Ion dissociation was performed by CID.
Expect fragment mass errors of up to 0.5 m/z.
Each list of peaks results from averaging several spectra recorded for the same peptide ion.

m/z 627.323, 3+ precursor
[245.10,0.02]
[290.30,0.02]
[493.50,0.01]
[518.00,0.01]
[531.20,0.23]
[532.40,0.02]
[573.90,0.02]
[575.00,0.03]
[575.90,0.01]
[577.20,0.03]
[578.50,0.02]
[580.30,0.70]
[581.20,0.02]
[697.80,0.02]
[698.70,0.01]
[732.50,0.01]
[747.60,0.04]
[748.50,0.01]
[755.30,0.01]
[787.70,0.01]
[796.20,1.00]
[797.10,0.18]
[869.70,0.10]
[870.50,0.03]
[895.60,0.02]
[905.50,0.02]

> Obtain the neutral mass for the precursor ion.
1878.947 Da, calculated as (m/z − 1.00728) × 3.

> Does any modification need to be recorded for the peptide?
No, none.

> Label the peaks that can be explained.
895.60 y8, 697.80 y12++, 747.60 y13++, 796.20 y14++, 869.70 y15++, 580.30 y15+++, 290.30 b3, 575.00 b10++, 531.20 y14+++ or y5

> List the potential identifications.
#1 AAFPVERVDYSNEIAAK [99%]